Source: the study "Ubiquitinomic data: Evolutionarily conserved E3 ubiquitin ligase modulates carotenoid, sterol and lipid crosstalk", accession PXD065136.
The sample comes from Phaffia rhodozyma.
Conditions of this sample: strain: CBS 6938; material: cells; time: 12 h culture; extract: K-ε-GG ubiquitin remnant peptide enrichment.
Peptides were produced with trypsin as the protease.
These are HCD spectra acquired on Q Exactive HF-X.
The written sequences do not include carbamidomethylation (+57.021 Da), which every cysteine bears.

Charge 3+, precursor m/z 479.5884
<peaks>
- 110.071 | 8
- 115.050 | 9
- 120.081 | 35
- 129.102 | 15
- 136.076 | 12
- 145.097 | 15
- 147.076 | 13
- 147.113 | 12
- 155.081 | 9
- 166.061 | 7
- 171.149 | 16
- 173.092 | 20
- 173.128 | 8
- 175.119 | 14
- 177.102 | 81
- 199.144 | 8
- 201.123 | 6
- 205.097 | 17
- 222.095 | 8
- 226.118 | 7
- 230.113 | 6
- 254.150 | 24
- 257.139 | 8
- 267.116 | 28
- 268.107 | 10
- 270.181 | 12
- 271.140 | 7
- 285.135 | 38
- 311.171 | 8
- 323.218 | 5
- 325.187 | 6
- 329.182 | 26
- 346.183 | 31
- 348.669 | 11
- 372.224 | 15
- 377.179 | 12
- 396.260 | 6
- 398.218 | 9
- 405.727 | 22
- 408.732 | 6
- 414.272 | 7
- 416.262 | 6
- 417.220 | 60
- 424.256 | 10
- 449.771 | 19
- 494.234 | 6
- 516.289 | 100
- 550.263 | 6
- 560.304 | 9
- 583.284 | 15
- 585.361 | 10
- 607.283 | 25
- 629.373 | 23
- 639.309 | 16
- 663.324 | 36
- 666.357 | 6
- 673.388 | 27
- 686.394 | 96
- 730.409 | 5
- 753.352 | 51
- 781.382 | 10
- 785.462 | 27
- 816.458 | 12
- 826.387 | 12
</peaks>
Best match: VVASGK[GG]DSYQLR (0.90)
Elemental formula: C61H101N19O21 | Theoretical neutral mass: 1435.7419 Da | Mass error: +1.0 ppm | Explained intensity: 7% | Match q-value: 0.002 | Source protein: Large ribosomal subunit protein eL22 (A0A0F7SIC1) | Taxon: Phaffia rhodozyma | Residues whose order the peaks leave open: S4-K6, S8-Y9, Q10-L11
Fragment ions: immonium Y at 136.076, a2+ at 171.149, y1+ at 175.119, b2+ at 199.144, b3+ at 270.181, y3+ at 416.262, y5+ at 666.357, y6+ at 781.382
Likely co-fragmented peptide: ATVGIVAGGGR (2+, m/z 479.28): b2+ at 173.092, b4+ at 329.182, y4+ at 346.183, y5+ at 417.220, y6+ at 516.289, y7+ at 629.373, y8+ at 686.394, y9+ at 785.462